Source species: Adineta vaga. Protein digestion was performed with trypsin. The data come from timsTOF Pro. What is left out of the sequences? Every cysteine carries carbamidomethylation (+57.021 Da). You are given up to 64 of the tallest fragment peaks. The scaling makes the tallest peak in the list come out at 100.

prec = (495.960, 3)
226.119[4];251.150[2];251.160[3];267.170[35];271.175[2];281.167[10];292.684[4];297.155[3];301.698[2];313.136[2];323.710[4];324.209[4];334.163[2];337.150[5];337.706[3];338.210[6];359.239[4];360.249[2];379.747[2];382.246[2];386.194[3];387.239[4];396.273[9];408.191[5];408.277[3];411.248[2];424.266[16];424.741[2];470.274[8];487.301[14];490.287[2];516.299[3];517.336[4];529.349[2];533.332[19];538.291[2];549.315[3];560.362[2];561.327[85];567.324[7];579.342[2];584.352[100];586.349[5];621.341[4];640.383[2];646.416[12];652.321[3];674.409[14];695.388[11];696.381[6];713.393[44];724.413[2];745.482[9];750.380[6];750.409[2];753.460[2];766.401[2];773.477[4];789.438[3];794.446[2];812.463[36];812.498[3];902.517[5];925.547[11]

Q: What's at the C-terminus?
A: Arginine, i.e. R.

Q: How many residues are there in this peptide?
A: Its length is 13 residues.

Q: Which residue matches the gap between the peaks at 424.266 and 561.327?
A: The distance between the peaks is 137.061, which fits the residue mass of histidine (H), 137.059.

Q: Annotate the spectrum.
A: y3 +ALR 359.239, y4 +Q 487.301, y5 +P 584.352, y5++ 292.684, y6 +E 713.393, y7 +V 812.463, y8 +L 925.547, b4 424.266, b5 +H 561.327, b5++ 281.167, b6 +L 674.409, b6++ 337.706, b7 +V 773.477, b7++ 387.239, b8 +E 902.517, y2-NH3 271.175, y4-NH3 470.274, y5-NH3 567.324, y6-H2O 695.388, y7-H2O 794.446, y10-H2O++ 579.342, a4 396.273, a5 533.332, a6 646.416, a7 745.482, parent-NH3+++ 490.287, int(PQ) 226.119, int(LH) 251.150, int(PQA) 297.155

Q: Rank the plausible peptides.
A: GRPLHLVEPQALR
Confidence in the match: secure

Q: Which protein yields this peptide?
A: Small ribosomal subunit protein uS9 (EDS130_LOCUS1098, A0A813N2K2, Adineta ricciae), residues 35 to 47 (other genes whose proteins hold it: 6).

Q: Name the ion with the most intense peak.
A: What appears at m/z 584.352 is y5, namely the last 5 residues (PQALR), charge 1+.